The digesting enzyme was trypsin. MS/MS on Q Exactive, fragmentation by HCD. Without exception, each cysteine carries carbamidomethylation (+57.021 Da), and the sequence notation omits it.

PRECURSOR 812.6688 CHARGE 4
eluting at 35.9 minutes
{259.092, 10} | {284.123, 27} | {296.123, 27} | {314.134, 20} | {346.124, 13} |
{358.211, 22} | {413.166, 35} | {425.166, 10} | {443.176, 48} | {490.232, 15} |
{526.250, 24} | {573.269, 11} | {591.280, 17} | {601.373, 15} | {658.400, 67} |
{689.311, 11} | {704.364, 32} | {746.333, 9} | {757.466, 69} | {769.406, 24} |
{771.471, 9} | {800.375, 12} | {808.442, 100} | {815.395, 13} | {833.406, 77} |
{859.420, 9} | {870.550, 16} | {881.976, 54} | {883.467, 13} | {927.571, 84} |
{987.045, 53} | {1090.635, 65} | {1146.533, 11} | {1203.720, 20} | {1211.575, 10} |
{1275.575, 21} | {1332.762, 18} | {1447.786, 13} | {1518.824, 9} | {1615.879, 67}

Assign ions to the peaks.
* 601.373 = y5+
* 658.400 = y6+
* 757.466 = y7+
* 870.550 = y8+
* 927.571 = y9+
* 1090.635 = y10+
* 1203.720 = y11+
* 1332.762 = y12+
* 1447.786 = y13+
* 1518.824 = y14+
* 1615.879 = y15+
* 808.442 = y15++
* 881.976 = y16++
* 987.045 = y18++
* 490.232 = b4+
* 591.280 = b5+
* 704.364 = b6+
* 833.406 = b7+
* 1146.533 = b10+
* 1275.575 = b11+
* 573.269 = b5-H2O+
* 769.406 = b7-CH4SO+
* 815.395 = b7-H2O+
* 1211.575 = b11-CH4SO+
* 259.092 = EE internal
* 284.123 = PAD internal
* 296.123 = EPS-H2O internal
* 314.134 = EPS internal
* 346.124 = SEE internal
* 358.211 = PLF internal
* 413.166 = PADE internal
* 443.176 = EPSE internal
* 526.250 = PADEL internal
* 689.311 = PADELY internal

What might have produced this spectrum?
KM[Oxidation]DVTIEPSEEPLFPADELYGIVGANLKR
Chance of being right: 0.99
Not ruled out: none found

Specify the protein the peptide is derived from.
Methylcrotonoyl-CoA carboxylase beta chain, mitochondrial (Mccc2, Q3ULD5), residues 299 to 327.

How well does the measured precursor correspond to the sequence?
m/z (calc) = 812.6693; error = -0.7 ppm.

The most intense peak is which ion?
What appears at m/z 808.442 is y15++, namely the last 15 residues (PADELYGIVGANLKR), charge 2+.